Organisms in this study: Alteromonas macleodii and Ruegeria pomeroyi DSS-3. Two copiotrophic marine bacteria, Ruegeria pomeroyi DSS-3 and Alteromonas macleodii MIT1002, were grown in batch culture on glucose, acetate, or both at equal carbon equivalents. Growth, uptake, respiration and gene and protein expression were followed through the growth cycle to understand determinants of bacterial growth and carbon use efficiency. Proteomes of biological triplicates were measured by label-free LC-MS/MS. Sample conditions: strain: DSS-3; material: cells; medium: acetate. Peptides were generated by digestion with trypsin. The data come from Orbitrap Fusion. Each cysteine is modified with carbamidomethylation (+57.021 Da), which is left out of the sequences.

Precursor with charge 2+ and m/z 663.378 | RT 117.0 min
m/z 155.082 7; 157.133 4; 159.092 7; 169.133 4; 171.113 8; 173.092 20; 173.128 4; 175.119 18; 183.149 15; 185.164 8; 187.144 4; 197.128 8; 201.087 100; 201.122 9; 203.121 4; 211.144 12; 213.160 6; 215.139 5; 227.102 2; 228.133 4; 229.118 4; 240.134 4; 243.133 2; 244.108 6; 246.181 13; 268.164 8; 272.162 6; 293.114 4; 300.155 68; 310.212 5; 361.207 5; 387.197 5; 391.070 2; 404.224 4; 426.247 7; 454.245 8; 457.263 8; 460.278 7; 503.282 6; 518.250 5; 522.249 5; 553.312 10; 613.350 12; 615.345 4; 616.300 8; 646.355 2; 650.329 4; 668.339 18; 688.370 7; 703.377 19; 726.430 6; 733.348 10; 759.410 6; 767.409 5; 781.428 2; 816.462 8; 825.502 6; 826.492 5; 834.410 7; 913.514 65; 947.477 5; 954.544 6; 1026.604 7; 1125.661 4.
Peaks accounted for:
immonium W	159.09
internal LG	171.11
a2	173.09
internal LP-CO	183.15
internal VL-CO	185.16
b2	201.09
internal EV-CO	201.12
internal LP	211.14
internal VL	213.16
internal EV	229.12
internal GW	244.11
y2	246.18
internal PLG	268.16
a3	272.16
b3	300.16
internal VLP	310.21
y3	361.21
internal PLGW	454.25
y8++	457.26
y4	460.28
internal PLGWV	553.31
y5	646.36
internal PLGWVD	668.34
y6	703.38
y7	816.46
y8	913.51
y9	1026.60
y10	1125.66
Putative peptide: AEVLPLGWVDVK (0.99)
PTMs: none
Calculated monoisotopic mass: 1324.7391 Da
Bond coverage: 9 of 11
Protein: DUF3052 domain-containing protein (SPO0513, Q5LW30)
Position in protein: 106-117
Species: Ruegeria pomeroyi
Neutral mass: 1324.741 Da
Stretches of unproven order: A1-E2, V11-K12